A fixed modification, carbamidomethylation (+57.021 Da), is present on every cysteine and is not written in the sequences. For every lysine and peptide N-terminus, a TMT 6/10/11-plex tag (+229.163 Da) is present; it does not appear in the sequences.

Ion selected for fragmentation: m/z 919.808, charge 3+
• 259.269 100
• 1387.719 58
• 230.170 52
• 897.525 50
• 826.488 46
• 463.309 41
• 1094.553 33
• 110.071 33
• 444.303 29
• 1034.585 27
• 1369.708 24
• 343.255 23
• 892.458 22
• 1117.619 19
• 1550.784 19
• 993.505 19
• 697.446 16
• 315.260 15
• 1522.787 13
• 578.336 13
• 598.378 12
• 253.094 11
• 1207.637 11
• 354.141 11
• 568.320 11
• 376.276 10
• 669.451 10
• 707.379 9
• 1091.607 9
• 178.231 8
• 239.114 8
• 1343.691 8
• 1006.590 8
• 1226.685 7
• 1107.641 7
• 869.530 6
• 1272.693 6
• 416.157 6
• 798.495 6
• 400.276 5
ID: ITPGVEAHTHDYITTGQEDSK (prob. 99%)
Calculated monoisotopic mass: 2756.4023 Da
Matched intensity: 82%
Cleavages seen: 18 of 20
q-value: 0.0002
Source protein: Diaminopimelate decarboxylase (lysA, P23630)
Annotation: {"Imm-H": 110.071, "whole tag": 230.170, "int(HT)": 239.114, "int(HD)": 253.094, "a1": 315.260, "b1": 343.255, "int(THD)": 354.141, "y1": 376.276, "int(HDY)": 416.157, "b2": 444.303, "y2": 463.309, "b9(2+)": 568.320, "y3": 578.336, "b4": 598.378, "a5": 669.451, "b5": 697.446, "y4": 707.379, "a6": 798.495, "b6": 826.488, "a7": 869.530, "y6": 892.458, "b7": 897.525, "y7": 993.505, "a8": 1006.590, "b8": 1034.585, "y8": 1094.553, "b9-H2O": 1117.619, "y9": 1207.637, "b10": 1272.693, "b11-H2O": 1369.708, "b11": 1387.719, "a12": 1522.787, "b12": 1550.784}

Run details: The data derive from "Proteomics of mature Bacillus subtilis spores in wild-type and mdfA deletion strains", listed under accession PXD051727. The material is from Bacillus subtilis PY79. Sample details: strain: PY79; material: mature spores; extract: high pH reversed-phase peptide fraction; fraction: 2. enzyme=trypsin. Spectra were acquired on Orbitrap Fusion.